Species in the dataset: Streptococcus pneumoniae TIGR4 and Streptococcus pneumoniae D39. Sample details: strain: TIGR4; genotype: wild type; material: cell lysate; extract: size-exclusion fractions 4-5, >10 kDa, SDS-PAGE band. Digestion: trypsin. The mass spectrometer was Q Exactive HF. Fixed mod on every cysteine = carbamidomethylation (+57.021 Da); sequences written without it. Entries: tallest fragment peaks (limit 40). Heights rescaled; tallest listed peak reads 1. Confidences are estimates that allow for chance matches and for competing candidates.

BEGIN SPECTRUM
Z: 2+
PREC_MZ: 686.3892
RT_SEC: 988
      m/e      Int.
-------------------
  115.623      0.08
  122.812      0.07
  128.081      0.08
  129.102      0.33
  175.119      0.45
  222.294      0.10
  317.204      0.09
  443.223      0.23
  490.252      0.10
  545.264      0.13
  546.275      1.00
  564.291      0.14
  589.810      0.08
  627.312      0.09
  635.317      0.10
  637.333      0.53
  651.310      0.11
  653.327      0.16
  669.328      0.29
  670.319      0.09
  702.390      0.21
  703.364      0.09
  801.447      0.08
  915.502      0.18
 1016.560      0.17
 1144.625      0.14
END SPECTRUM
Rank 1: KVQTNVSSPQKR
ID confidence: 99%
PTMs: none | Formula: C57H102N20O19 | Calculated monoisotopic mass: 1370.7630 Da | Cleavages seen: 6 of 11 | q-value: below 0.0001 | Protein: Small ribosomal subunit protein uS12 (rpsL, Q04MH9) | Residues: 33-44 | Species: Streptococcus pneumoniae
Fragment matches: 175.119 (y1); 443.223 (int. VQTN); 702.390 (y6); 915.502 (y8); 1016.560 (y9); 1144.625 (y10); 564.291 (y10-NH3++); 801.447 (y7)